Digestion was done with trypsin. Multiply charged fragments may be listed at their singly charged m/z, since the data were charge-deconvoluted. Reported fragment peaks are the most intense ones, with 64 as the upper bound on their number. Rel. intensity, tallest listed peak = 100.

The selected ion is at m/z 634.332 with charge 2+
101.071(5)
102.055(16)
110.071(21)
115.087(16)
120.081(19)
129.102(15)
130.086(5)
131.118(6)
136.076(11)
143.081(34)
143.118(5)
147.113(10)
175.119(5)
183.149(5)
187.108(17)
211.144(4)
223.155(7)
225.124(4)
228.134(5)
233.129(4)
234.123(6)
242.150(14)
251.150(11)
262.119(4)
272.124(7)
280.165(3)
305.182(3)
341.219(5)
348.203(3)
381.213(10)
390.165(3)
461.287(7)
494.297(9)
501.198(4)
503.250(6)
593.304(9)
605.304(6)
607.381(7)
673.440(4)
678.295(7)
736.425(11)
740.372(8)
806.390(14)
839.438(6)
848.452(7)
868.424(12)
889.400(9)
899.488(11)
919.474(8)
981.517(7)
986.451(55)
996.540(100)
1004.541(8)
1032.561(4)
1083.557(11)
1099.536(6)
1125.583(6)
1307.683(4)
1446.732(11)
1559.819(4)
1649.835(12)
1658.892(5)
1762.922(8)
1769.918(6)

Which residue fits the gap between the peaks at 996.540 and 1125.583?
Gap 129.043: glutamate (E), residue mass 129.043.

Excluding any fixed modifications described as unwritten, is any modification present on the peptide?
None to report.

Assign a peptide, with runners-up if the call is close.
AAEPYEIISFK 0.99

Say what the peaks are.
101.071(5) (unassigned)
102.055(16) (imm E)
110.071(21) (unassigned)
115.087(16) (a(2))
120.081(19) (imm F)
129.102(15) (y(1)-H2O)
130.086(5) (y(1)-NH3)
131.118(6) (unassigned)
136.076(11) (imm Y)
143.081(34) (b(2))
143.118(5) (unassigned)
147.113(10) (y(1))
175.119(5) (unassigned)
183.149(5) (unassigned)
187.108(17) (unassigned)
211.144(4) (unassigned)
223.155(7) (unassigned)
225.124(4) (unassigned)
228.134(5) (unassigned)
233.129(4) (unassigned)
234.123(6) (unassigned)
242.150(14) (unassigned)
251.150(11) (unassigned)
262.119(4) (unassigned)
272.124(7) (b(3))
280.165(3) (unassigned)
305.182(3) (unassigned)
341.219(5) (unassigned)
348.203(3) (unassigned)
381.213(10) (y(3))
390.165(3) (internal-EPY)
461.287(7) (unassigned)
494.297(9) (y(4))
501.198(4) (unassigned)
503.250(6) (internal-PYEI)
593.304(9) (unassigned)
605.304(6) (unassigned)
607.381(7) (y(5))
673.440(4) (unassigned)
678.295(7) (unassigned)
736.425(11) (y(6))
740.372(8) (unassigned)
806.390(14) (unassigned)
839.438(6) (unassigned)
848.452(7) (unassigned)
868.424(12) (unassigned)
889.400(9) (unassigned)
899.488(11) (y(7))
919.474(8) (unassigned)
981.517(7) (unassigned)
986.451(55) (unassigned)
996.540(100) (y(8))
1004.541(8) (unassigned)
1032.561(4) (unassigned)
1083.557(11) (unassigned)
1099.536(6) (unassigned)
1125.583(6) (y(9))
1307.683(4) (unassigned)
1446.732(11) (unassigned)
1559.819(4) (unassigned)
1649.835(12) (unassigned)
1658.892(5) (unassigned)
1762.922(8) (unassigned)
1769.918(6) (unassigned)

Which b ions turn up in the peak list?
b2 and b3.

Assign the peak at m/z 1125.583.
It is y(9) at m/z 1125.583: the last 9 residues (EPYEIISFK), charge 1+.